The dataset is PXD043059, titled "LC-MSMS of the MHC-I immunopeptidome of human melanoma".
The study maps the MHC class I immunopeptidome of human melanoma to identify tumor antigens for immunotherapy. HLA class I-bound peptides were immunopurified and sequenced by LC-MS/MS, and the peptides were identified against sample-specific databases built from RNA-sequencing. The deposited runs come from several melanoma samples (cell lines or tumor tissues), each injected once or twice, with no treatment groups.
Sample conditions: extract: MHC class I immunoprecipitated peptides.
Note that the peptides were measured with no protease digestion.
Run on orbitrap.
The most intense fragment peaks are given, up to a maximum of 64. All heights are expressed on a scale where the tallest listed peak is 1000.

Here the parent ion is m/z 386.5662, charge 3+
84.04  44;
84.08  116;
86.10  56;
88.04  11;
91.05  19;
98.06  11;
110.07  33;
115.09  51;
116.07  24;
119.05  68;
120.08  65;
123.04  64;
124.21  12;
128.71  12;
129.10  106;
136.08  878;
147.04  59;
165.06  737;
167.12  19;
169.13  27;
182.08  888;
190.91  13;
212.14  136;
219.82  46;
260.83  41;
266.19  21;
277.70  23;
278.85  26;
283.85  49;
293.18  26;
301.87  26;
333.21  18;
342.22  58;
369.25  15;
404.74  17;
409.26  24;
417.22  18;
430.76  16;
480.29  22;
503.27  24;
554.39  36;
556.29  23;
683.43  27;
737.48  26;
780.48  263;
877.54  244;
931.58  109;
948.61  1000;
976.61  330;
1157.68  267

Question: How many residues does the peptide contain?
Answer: Residues: 9.

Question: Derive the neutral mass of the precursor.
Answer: In daltons, 1156.677, from (m/z − 1.00728) × 3.

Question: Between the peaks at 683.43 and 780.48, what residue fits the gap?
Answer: The spacing comes out at 97.05. That corresponds to proline (P), residue mass 97.05.

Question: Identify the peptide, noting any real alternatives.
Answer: RIRKEPPVY [secure, 99%]

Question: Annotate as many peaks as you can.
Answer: 182.08: y1, 554.39: b4, 277.70: b4(2+), 683.43: b5, 342.22: b5(2+), 780.48: b6, 877.54: b7, 976.61: b8, 409.26: b3-17, 333.21: b5-18(2+), 430.76: b7-17(2+), 480.29: b8-17(2+), 948.61: a8, 1157.68: precursor, 84.04: imm. E-18, 84.08: imm. K-17, 86.10: imm. L/I, 136.08: imm. Y

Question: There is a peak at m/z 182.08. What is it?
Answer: That's y1 at m/z 182.08, in other words the last residue (Y), charge 1+.

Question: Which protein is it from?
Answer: Zinc finger protein 512 (ZNF512, Q96ME7), residues 142 to 150.